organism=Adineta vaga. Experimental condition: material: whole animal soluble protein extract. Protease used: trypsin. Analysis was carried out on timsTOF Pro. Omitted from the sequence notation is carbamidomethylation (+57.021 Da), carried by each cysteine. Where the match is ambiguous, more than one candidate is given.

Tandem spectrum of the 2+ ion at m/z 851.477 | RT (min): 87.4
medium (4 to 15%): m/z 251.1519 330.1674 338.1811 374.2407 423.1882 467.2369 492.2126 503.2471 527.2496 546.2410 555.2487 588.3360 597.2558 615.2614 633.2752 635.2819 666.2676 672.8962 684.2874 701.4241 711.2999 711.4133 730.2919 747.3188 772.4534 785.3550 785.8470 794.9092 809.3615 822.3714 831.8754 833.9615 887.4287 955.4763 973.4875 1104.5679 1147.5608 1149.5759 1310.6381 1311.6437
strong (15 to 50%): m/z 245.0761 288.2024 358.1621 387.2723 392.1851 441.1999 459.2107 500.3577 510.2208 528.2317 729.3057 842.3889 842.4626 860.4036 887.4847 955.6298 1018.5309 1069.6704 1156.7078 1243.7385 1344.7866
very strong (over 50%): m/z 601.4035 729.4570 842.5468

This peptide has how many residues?
Its length is 15 residues.

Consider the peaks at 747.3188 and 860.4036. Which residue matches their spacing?
Gap: 113.0848 | Match: leucine or isoleucine (L/I) | Residue mass: 113.0841

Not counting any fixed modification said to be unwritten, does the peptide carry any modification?
None to report.

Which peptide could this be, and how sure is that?
* EDLTSSNLLQTLVLR [0.99]

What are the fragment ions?
mz,ion
245.08,b2
288.20,y2
330.17,a3
358.16,b3
387.27,y3
441.20,b4-H2O
459.21,b4
500.36,y4
528.23,b5-H2O
546.24,b5
601.40,y5
615.26,b6-H2O
633.28,b6
672.90,y12++
729.31,b7-H2O
729.46,y6
730.29,b7-NH3
747.32,b7
842.39,b8-H2O
842.46,parent-H2O++
842.55,y7
860.40,b8
955.48,b9-H2O
955.63,y8
973.49,b9
1069.67,y9
1156.71,y10
1243.74,y11
1344.79,y12

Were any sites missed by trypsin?
No, none.

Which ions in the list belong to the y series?
y2, y3, y4, y5, y6, y7, y8, y9, y10, y11 and y12.

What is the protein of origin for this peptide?
Large proline-rich protein BAG6 (XAT740_LOCUS26881, A0A815AQT1, Adineta ricciae), residues 1373 to 1387 (other genes whose proteins hold it: 1).

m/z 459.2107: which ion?
The peak at m/z 459.2107 is b4: the first 4 residues (EDLT), charge 1+.